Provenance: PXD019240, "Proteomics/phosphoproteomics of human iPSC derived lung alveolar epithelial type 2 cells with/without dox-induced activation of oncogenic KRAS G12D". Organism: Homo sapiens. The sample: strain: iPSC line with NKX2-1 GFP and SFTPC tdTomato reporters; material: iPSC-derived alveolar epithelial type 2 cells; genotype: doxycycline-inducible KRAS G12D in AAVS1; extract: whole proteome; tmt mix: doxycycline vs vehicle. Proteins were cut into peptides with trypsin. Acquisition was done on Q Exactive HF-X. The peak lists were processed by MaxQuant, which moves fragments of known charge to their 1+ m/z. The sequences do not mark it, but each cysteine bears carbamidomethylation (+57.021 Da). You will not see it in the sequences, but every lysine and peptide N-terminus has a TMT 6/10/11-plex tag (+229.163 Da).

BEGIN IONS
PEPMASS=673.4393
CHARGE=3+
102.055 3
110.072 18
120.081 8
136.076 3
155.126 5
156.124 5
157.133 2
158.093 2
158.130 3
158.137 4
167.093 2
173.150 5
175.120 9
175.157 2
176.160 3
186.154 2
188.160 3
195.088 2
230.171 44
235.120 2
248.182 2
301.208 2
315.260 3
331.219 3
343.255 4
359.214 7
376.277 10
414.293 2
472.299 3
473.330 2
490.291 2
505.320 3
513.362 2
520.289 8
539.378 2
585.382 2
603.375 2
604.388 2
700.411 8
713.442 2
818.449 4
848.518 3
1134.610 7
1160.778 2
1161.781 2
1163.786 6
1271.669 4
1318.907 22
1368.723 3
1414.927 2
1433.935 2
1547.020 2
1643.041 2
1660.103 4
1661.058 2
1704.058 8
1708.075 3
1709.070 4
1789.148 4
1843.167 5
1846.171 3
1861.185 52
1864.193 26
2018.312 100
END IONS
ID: EILDKKVEK, almost certain
Chemical formula: C81[13C]16H168N16[15N]4O24 | Explained intensity: 47% | Bonds covered: 7 of 8 | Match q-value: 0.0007 | Neutral mass: 2017.296 Da
Fragment annotation: 376.277 y1; 505.320 y2; 604.388 y3; 1318.907 y5; 1433.935 y6; 1547.020 y7; 1660.103 y8; 359.214 b1; 472.299 b2; 585.382 b3; 700.411 b4; 1414.927 b6; 1643.041 b8; 331.219 a1; 2018.312 p; 102.055 E immonium; 230.171 tag ion